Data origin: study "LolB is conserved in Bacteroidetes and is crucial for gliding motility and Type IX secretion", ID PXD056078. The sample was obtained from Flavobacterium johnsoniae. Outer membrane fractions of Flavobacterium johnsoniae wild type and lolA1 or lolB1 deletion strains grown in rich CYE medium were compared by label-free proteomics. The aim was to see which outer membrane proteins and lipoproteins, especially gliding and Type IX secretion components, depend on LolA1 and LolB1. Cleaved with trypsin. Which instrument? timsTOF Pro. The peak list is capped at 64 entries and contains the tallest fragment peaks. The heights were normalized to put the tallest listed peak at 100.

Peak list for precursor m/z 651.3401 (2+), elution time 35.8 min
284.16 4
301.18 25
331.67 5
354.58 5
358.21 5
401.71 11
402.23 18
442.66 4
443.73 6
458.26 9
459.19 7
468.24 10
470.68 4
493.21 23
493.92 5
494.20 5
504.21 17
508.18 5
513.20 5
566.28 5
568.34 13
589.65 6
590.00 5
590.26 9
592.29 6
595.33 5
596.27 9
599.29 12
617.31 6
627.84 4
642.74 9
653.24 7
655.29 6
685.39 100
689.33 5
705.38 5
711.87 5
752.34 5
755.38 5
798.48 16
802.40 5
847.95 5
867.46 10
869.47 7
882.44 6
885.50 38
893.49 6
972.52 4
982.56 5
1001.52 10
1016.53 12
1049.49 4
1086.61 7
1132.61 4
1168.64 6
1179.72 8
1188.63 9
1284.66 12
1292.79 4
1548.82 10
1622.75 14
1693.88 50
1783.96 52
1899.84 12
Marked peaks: y3-NH3 284.16 | y3 301.18 | y4 402.23 | b5 504.21 | y11++ 566.28 | b6-H2O 599.29 | b6 617.31 | y7 685.39 | y8 798.48 | b9-H2O 882.44 | y9 885.50 | y10 1016.53
Top hit: LGDMSLPSVTPGK
Chance of being right: 99%
Modifications: none
Formula: C56H96N14O19S
Theoretical neutral mass: 1300.6697 Da
Share of listed intensity explained: 36%
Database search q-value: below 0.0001
Taxon: Flavobacterium johnsoniae
Neutral mass: 1300.666 Da
Order taken from the database: L1-G2, P7-V9, P11-K13